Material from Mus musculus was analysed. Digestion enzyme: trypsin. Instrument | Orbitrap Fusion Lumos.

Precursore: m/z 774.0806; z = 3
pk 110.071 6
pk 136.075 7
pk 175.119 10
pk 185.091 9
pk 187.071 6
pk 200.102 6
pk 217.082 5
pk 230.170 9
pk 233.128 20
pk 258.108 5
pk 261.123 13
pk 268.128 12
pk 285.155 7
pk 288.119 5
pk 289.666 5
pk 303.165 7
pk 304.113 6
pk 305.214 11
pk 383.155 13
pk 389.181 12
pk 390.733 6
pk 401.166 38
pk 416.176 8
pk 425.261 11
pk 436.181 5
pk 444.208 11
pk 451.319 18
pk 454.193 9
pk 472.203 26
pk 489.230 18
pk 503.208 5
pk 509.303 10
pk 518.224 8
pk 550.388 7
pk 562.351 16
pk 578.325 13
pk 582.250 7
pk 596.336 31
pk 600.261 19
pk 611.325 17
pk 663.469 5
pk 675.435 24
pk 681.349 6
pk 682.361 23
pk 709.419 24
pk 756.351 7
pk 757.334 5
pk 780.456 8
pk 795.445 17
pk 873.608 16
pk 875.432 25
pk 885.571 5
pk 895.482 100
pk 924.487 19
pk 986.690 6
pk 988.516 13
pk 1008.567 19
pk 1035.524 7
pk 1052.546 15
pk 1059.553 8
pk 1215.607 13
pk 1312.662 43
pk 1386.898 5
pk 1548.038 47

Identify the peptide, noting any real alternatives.
(tmtpro)-GFSLADIPYQEIAGEHLR
Estimated confidence: 0.99

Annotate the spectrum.
* 110.071 = imm(H)
* 136.075 = imm(Y)
* 175.119 = y1
* 187.071 = AD internal
* 233.128 = PY-CO internal
* 258.108 = QE internal
* 261.123 = PY internal
* 305.214 = cleaved tag
* 389.181 = PYQ internal
* 425.261 = y3
* 489.230 = DIPY internal
* 509.303 = b2
* 518.224 = PYQE internal
* 578.325 = b3-H2O
* 596.336 = b3
* 611.325 = y5
* 682.361 = y6
* 709.419 = b4
* 780.456 = b5
* 795.445 = y7
* 895.482 = b6
* 924.487 = y8
* 1008.567 = b7
* 1035.524 = y9-NH3
* 1052.546 = y9
* 1215.607 = y10
* 1312.662 = y11

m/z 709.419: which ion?
m/z: 709.419 | Ion: b4 | Description: the first 4 residues (GFSL), charge 1+

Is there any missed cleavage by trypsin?
No, none.